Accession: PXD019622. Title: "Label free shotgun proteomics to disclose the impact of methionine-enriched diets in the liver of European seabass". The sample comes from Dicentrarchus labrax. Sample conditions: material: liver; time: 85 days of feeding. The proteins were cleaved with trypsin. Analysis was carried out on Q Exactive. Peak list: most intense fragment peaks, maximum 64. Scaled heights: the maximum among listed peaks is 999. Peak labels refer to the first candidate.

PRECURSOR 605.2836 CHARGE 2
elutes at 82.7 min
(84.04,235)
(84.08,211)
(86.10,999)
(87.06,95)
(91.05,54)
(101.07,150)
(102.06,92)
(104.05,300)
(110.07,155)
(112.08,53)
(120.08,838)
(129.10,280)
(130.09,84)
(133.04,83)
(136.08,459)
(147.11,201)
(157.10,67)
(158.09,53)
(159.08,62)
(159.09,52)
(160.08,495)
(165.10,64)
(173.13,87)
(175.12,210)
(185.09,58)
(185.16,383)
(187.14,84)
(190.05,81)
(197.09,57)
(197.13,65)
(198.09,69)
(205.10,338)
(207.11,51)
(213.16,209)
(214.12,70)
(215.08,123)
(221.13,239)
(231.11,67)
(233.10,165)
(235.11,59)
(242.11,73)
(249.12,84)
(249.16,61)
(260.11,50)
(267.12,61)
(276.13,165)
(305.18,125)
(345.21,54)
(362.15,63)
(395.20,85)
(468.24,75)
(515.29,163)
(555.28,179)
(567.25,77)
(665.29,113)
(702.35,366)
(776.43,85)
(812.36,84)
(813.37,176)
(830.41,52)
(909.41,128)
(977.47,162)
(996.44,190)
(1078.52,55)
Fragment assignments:
- 147.11: y1 +K
- 305.18: y3 +GT
- 468.24: y4 +Y
- 555.28: y5 +S
- 702.35: y6 +F
- 830.41: y7 +Q
- 977.47: y8 +F
- 1078.52: y9 +T
- 233.10: b2 +MT
- 129.10: y1-H2O
- 130.09: y1-NH3
- 813.37: y7-NH3
- 215.08: b2-H2O
- 362.15: b3-H2O
- 205.10: a2
- 84.04: imm(Q-NH3)
- 84.08: imm(K-NH3)
- 101.07: imm(Q)
- 104.05: imm(M)
- 120.08: imm(F)
- 136.08: imm(Y)
Best candidate: MTFQFSYGTK (0.99)
Modifications: none | Precursor neutral mass: 1208.553 Da | Residues the ladder does not order: G8-T9